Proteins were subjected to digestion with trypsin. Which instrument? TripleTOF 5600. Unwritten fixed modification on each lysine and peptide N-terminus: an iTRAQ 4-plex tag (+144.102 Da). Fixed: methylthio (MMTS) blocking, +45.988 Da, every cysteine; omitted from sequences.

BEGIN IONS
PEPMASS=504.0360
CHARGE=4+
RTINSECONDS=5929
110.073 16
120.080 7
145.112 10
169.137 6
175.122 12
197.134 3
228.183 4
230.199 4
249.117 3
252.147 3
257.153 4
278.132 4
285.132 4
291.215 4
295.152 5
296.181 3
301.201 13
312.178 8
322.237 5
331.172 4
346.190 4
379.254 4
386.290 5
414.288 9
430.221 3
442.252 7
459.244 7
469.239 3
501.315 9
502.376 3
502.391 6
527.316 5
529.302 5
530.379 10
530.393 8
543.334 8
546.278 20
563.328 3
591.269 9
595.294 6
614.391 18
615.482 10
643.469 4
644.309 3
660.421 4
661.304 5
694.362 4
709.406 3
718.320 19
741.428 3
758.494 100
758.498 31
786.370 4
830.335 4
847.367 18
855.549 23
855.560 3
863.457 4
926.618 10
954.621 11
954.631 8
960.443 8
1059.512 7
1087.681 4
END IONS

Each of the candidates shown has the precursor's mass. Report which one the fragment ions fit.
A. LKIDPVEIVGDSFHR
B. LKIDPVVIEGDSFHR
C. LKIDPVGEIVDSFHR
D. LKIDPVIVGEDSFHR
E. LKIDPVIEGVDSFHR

Answer: B

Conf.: almost certain, 99%
Fragment ions: 110.073 (H immonium); 120.080 (F immonium); 175.122 (y1); 230.199 (a1); 285.132 (internal FH); 295.152 (y2-NH3); 312.178 (y2); 322.237 (b3^2); 386.290 (internal KI); 459.244 (y3); 501.315 (internal KID); 502.391 (a2); 530.393 (b2); 546.278 (y4); 615.482 (a3); 643.469 (b3); 661.304 (y5); 718.320 (y6); 758.498 (b4); 830.335 (y7-NH3); 847.367 (y7); 855.549 (b5); 926.618 (a6); 954.621 (b6); 960.443 (y8); 1059.512 (y9)